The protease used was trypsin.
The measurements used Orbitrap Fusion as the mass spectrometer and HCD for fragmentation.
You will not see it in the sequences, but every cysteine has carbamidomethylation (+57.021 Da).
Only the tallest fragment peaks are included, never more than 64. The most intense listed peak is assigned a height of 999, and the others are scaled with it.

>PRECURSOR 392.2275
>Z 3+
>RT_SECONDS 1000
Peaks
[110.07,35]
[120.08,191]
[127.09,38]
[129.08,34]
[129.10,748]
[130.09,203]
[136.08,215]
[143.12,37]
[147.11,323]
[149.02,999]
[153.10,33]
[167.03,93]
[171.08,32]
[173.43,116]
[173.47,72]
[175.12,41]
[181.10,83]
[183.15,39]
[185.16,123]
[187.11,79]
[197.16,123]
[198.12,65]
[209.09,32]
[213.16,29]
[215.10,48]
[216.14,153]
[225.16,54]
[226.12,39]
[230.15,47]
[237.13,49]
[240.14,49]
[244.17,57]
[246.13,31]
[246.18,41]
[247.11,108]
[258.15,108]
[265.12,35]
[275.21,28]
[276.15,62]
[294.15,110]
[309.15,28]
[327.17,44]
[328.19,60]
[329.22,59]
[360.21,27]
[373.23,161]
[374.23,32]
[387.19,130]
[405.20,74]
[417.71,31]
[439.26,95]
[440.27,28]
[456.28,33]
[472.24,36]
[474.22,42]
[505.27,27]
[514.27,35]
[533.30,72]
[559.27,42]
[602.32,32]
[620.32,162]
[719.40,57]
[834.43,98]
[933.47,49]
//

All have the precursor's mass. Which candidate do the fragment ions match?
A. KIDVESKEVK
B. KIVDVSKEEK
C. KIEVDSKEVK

Option B: KIVDVSKEEK. Totals of matched b and y ions: 5 for A, 10 for B and 3 for C.

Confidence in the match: 99%
Peak annotations:
y1-H2O	129.10
y1-NH3	130.09
y1	147.11
b2-NH3	225.16
y2-H2O	258.15
y2	276.15
int. IVD	328.19
y3-H2O	387.19
y3	405.20
y7^2	417.71
b4-NH3	439.26
b4	456.28
int. SKEE	474.22
y4	533.30
y5-H2O	602.32
y5	620.32
y6	719.40
y7	834.43
y8	933.47